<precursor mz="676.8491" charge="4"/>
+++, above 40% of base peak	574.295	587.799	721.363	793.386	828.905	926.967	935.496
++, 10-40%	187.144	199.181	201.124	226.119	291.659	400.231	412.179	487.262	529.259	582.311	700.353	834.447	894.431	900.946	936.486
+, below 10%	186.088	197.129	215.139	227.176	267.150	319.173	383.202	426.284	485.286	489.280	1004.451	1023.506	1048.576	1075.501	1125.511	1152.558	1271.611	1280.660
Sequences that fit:
- RRGPDHQPVMPQADALTLFSSPQR (0.90)
Mods: none
Chemical formula: C116H186N38O35S
Calculated mass: 2703.3664 Da
Explained intensity: 75%
Bond coverage: 11 of 23
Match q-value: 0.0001
Organism: Mus musculus
Order not shown by the fragments: R1-D5, H6-M10, P11-Q12, A13-D14, P22-R24
Ion assignments:
m/z 400.231: y_3+
m/z 487.262: y_4+
m/z 574.295: y_5+
m/z 721.363: y_6+
m/z 834.447: y_7+
m/z 935.496: y_8+
m/z 1048.576: y_9+
m/z 582.311: b_5+
m/z 291.659: b_5++
m/z 587.799: b_10++
m/z 700.353: b_12++
m/z 793.386: b_14++
m/z 529.259: b_14+++
m/z 828.905: b_15++
m/z 383.202: y_3-NH3+
m/z 926.967: b_17-H2O++
m/z 187.144: LT-CO internal
m/z 197.129: PV internal
m/z 215.139: LT internal
m/z 226.119: QP internal

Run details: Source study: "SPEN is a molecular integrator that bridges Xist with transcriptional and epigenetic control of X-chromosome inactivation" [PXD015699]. Organism of origin: Mus musculus. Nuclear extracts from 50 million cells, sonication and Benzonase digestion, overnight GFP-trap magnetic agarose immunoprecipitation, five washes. Sample details: material: nuclear extract; extract: GFP-trap immunoprecipitate. Proteolysis: trypsin. The peptide ions were fragmented by HCD; the mass spectrometer was Q Exactive HF-X.